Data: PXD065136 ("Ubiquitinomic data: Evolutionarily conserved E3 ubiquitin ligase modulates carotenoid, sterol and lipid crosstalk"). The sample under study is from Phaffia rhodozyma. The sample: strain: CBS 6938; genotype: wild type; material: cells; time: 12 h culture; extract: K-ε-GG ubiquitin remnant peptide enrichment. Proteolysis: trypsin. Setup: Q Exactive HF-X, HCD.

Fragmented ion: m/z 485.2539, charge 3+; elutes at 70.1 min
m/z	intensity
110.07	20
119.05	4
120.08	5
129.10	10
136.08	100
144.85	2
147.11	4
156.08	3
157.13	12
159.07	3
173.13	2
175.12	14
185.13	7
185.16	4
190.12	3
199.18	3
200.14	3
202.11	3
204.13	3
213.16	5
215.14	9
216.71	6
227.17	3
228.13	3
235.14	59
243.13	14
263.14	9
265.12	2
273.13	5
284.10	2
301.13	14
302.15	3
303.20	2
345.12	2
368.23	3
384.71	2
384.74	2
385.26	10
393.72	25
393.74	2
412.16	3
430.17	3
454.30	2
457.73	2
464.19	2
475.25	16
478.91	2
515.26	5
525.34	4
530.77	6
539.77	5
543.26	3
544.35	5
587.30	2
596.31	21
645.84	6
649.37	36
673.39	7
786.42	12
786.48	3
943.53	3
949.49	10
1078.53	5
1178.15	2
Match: YVLEYHYTPLR
Conf.: firm, 99%
Mods: none
Error: -0.2 ppm
Explained intensity: 77%
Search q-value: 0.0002
Source protein: Predicted haloacid dehalogenase-like hydrolase (A0A0F7SW29)
Organism: Phaffia rhodozyma
Observed mass: 1452.740 Da
Fragment assignments:
110.07	20	Imm-H
119.05	4	?
120.08	5	?
129.10	10	?
136.08	100	Imm-Y
144.85	2	?
147.11	4	?
156.08	3	?
157.13	12	?
159.07	3	?
173.13	2	?
175.12	14	y1
185.13	7	?
185.16	4	int VL-CO
190.12	3	?
199.18	3	?
200.14	3	?
202.11	3	?
204.13	3	?
213.16	5	int VL
215.14	9	int LE-CO
216.71	6	?
227.17	3	?
228.13	3	?
235.14	59	a2
243.13	14	int LE
263.14	9	b2
265.12	2	int YT
273.13	5	int YH-CO
284.10	2	?
301.13	14	int YH
302.15	3	?
303.20	2	?
345.12	2	?
368.23	3	y3-NH3
384.71	2	y6-H2O^2
384.74	2	?
385.26	10	y3
393.72	25	y6^2
393.74	2	?
412.16	3	int EYH-H2O
430.17	3	int EYH
454.30	2	?
457.73	2	?
464.19	2	int YHY
475.25	16	y7^2
478.91	2	?
515.26	5	?
525.34	4	?
530.77	6	y8-H2O^2
539.77	5	y8^2
543.26	3	int LEYH
544.35	5	?
587.30	2	y9-H2O^2
596.31	21	y9^2
645.84	6	y10^2
649.37	36	y5
673.39	7	?
786.42	12	y6
786.48	3	?
943.53	3	?
949.49	10	y7
1078.53	5	y8
1178.15	2	?